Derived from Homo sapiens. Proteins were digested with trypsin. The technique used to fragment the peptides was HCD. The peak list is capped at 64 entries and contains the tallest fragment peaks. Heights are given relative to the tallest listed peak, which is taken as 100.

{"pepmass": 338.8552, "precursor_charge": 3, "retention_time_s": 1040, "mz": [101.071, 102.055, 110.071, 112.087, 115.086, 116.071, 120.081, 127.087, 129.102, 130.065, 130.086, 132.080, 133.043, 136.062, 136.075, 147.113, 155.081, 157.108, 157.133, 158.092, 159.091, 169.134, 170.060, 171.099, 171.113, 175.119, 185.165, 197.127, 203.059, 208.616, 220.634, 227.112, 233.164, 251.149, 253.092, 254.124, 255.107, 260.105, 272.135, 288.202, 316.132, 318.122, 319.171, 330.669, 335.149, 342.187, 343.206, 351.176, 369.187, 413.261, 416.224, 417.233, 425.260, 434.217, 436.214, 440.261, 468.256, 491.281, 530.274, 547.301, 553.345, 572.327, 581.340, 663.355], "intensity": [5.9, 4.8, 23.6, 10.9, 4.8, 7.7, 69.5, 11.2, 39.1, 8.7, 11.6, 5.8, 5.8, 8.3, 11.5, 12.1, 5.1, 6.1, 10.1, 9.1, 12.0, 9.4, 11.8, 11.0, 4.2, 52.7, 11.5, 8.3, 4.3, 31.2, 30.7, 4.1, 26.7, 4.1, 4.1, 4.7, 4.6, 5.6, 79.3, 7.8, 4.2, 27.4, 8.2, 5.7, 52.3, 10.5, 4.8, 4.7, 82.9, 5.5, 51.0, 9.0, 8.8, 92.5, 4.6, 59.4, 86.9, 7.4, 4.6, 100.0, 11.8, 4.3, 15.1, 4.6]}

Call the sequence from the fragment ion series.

The precursor at m/z 338.8552, charge 3+, has a neutral mass of 1013.544 Da.

We read the y series from the C-terminus, starting from water plus a proton (19.018):
y1 175.119: +156.101 = R
y2 335.149: +160.030 = C(+57.02)
y3 434.217: +99.068 = V
y4 547.301: +113.084 = L/I
Subtracting the last y ion from MH+: 467.25 = an unassigned stretch

b series, read from the N-terminus, starting from a proton (1.007):
b2 272.135: +271.128 = maybe D + R; order not shown
b3 369.187: +97.052 = P
b4 468.256: +99.069 = V
b5 581.340: +113.084 = L/I
From the last b ion up to MH+ less water: 415.20 = an unassigned stretch

That gives <271.128>PVLVC(+57.02)R; these steps do not settle the rest. Mass does not tell L from I, so L stands for either.

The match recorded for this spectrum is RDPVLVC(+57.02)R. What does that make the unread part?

The gap of 271.128 is RD, calculated 271.128.
Calculated mass 1013.544 Da; observed 1013.544 Da.

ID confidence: confident, 99%
Annotation: {"175.12": "y1", "335.15": "y2", "434.22": "y3", "547.30": "y4", "272.14": "b2", "369.19": "b3", "468.26": "b4", "581.34": "b5", "157.11": "y1-H2O", "158.09": "y1-NH3", "318.12": "y2-NH3", "530.27": "y4-NH3", "254.12": "b2-H2O", "255.11": "b2-NH3", "351.18": "b3-H2O", "440.26": "a4", "553.35": "a5", "169.13": "internal-PV-CO", "197.13": "internal-PV", "260.11": "internal-VC(+57.02)", "112.09": "R-NH3 immonium", "133.04": "C(cam) immonium"}